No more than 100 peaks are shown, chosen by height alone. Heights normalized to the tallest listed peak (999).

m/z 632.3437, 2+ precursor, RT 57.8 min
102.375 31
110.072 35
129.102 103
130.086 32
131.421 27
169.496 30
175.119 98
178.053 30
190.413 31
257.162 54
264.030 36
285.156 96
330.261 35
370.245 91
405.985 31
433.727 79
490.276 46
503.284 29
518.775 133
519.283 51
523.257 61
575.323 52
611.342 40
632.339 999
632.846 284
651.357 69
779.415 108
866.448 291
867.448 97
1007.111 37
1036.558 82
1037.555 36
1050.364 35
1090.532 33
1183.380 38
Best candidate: GGLGLSGAKANYR (confidence 99%)
Modified residues: none
Molecular formula: C54H90N18O17
Calculated mass: 1262.6731 Da
Explained intensity: 37%
Protein's organism: Homo sapiens
Precursor neutral mass: 1262.673 Da
Ion assignments: 175.12 -> y1, 523.26 -> y4, 651.36 -> y5, 779.42 -> y7, 866.45 -> y8, 433.73 -> y8++, 1036.56 -> y10, 518.78 -> y10++, 575.32 -> y11++, 285.16 -> b4, 257.16 -> a4, 867.45 -> y8 isotope, 1037.56 -> y10 isotope

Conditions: Organisms in this study: Homo sapiens and Mus musculus. Proteins were cut into peptides with trypsin. Data were collected on Q Exactive.